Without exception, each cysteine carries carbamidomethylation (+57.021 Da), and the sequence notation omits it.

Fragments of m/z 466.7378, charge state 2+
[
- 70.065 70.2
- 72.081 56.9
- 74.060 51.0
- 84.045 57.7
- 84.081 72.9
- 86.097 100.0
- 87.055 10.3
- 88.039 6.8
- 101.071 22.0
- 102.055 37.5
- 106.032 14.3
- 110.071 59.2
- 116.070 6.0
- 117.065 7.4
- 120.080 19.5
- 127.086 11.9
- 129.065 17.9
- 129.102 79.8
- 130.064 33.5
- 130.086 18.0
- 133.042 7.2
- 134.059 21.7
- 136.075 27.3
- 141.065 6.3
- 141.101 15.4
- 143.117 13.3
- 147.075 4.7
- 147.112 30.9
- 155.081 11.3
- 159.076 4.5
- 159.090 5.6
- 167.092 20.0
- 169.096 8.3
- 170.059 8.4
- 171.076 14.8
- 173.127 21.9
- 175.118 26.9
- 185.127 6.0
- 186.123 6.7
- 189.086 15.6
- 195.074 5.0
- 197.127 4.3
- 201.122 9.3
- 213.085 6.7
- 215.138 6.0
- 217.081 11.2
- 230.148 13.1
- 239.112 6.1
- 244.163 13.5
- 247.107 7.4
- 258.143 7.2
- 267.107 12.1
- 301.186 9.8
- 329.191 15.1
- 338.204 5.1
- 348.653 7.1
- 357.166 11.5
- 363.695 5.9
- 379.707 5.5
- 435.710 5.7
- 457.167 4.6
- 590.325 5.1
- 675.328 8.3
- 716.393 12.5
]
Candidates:
  TDTNSIGPK | 95%
Modifications: none | Mass error: -0.0 ppm | Matched intensity: 42% | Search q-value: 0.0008 | Source protein: DENN domain-containing protein 4C (Dennd4c, A6H8H2) | Protein's organism: Mus musculus
Explained peaks: y1+ (147.112), y2+ (244.163), y3+ (301.186), y7+ (716.393), b2+ (217.081), y1-H2O+ (129.102), y1-NH3+ (130.086), a1+ (74.060), a2+ (189.086), internal-SIG (258.143), immonium P (70.065), immonium K-NH3 (84.081), immonium L/I (86.097), immonium N (87.055), immonium D (88.039)

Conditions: Species: Mus musculus. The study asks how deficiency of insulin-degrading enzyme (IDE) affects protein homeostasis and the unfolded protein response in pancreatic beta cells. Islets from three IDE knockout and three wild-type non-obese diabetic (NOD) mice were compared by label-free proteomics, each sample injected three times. Recorded for this sample: strain: NOD; material: pancreatic islets. Digestion was done with trypsin. For these measurements the instrument was timsTOF. Fragment peaks have been charge-reduced to 1+ wherever their charge could be determined.